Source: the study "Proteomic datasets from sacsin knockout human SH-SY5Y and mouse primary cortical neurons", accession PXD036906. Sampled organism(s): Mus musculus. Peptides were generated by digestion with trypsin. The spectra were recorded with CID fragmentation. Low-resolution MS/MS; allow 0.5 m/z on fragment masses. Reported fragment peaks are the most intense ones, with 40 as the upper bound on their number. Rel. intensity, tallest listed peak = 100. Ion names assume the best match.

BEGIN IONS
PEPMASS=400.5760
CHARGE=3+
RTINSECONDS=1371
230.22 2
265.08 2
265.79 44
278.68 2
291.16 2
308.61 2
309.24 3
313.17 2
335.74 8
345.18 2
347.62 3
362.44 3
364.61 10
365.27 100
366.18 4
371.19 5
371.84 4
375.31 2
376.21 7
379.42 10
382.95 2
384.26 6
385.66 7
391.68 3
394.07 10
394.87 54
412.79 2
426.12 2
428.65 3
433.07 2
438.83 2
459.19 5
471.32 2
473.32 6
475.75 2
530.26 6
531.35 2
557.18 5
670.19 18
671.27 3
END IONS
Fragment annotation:
376.21 y1+
530.26 y3+
265.79 y3++
459.19 b3+
670.19 b5+
394.87 precursor-H2O+++
531.35 y3+ iso1
671.27 b5+ iso1
Top hit: [TMT6plex]-ASAPNPGK[TMT6plex]
Estimated confidence: high
PTMs: a TMT 6/10/11-plex tag on the N-terminus and a TMT 6/10/11-plex tag on K8
Elemental formula: C47[13C]8H92N12[15N]2O15
Theoretical neutral mass: 1198.7076 Da
Mass error: -1.2 ppm
Explained intensity: 39%
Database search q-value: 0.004
Taxon: Mus musculus
Order taken from the database: A1-A3, P4-N5, P6-G7